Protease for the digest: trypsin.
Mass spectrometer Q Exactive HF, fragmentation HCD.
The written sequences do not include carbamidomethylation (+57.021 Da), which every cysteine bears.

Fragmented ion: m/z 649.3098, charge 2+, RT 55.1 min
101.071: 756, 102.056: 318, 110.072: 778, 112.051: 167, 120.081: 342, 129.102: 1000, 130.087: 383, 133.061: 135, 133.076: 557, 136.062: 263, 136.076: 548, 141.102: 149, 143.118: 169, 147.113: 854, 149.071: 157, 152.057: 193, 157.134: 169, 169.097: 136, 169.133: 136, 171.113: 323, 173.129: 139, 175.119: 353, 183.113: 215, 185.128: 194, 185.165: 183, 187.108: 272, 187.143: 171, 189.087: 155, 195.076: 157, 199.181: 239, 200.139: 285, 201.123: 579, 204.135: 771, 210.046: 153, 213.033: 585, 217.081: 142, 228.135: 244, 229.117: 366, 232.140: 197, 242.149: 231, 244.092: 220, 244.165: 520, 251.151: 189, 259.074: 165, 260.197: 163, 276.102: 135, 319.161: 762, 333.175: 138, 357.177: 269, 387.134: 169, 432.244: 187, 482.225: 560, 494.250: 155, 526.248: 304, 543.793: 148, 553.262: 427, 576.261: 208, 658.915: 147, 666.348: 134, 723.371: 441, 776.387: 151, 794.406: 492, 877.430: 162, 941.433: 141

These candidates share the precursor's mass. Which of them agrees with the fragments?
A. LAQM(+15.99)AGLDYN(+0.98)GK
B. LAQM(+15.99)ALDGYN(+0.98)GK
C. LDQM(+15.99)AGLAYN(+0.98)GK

Answer: C
Matched b and y ions stand at 5 for A, 5 for B and 11 for C.

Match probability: 99%
Marked peaks: y1 (147.113), y2 (204.135), y3 (319.161), y4 (482.225), y5 (553.262), y6 (666.348), y7 (723.371), y8 (794.406), y9 (941.433), b2 (229.117), b3 (357.177), y1-H2O (129.102), y1-NH3 (130.087), y2-NH3 (187.108), a2 (201.123), internal-AGL (242.149), internal-M(+15.99)AG (276.102), imm(Q) (101.071), imm(Y) (136.076)